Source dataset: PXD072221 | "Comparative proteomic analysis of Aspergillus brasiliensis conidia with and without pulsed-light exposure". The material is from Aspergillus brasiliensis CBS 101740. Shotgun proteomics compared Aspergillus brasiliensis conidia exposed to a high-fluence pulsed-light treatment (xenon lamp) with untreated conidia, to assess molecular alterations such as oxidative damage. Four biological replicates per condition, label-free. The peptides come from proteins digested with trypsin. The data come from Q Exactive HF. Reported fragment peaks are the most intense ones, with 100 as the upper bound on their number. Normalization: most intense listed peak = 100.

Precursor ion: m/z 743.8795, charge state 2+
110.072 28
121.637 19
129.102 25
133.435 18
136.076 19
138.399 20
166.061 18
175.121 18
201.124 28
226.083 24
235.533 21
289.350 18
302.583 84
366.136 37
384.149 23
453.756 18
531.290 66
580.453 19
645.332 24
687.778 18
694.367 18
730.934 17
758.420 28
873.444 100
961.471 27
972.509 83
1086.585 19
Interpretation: ENGTLVDLNPTTGR
Estimated probability: 90%
Molecular formula: C61H103N19O24
Monoisotopic mass: 1485.7423 Da
Precursor error: +1.4 ppm
From protein: SnoaL-like domain-containing protein (ASPBRDRAFT_34423, A0A1L9U612)
Species: Aspergillus brasiliensis
Annotation: 873.444 [y8] | 972.509 [y9] | 531.290 [y5] | 758.420 [y7] | 645.332 [y6] | 226.083 [b2-H2O] | 384.149 [b4-H2O] | 175.121 [y1]